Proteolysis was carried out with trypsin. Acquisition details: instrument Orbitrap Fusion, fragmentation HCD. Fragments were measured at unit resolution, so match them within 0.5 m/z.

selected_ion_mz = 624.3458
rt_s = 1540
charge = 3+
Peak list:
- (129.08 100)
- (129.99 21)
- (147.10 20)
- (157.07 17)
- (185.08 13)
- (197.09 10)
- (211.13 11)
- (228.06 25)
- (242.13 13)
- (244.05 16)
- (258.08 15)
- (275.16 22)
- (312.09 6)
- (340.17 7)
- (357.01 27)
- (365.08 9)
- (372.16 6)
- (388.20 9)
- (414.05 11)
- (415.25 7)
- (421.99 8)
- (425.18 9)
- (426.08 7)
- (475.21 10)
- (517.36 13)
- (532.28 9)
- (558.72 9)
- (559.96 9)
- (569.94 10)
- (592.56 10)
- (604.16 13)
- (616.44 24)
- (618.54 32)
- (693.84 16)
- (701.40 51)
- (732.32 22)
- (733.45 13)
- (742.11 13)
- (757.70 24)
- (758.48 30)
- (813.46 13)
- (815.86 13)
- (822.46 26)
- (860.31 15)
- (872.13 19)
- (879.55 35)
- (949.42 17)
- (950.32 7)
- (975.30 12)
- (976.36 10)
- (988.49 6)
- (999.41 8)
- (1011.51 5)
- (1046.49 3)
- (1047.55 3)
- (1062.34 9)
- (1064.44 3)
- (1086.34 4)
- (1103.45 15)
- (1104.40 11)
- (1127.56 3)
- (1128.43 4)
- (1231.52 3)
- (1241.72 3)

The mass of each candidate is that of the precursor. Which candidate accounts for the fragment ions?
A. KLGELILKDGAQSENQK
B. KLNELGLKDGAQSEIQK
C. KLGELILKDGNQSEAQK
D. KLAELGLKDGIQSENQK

The answer is B, KLNELGLKDGAQSEIQK.

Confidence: high, 99%
Fragment assignments:
129.08 → y1-H2O
618.54 → p-H2O^3
758.48 → y14^2
357.01 → b10^3
275.16 → y2
732.32 → y6
147.10 → y1
872.13 → y16^2
693.84 → y13^2
860.31 → y8
258.08 → y2-NH3
1103.45 → y10
604.16 → y5
815.86 → y15^2
242.13 → b2
517.36 → y4
733.45 → y6 isotope
975.30 → y9
1104.40 → y10 isotope
388.20 → y3
1011.51 → b9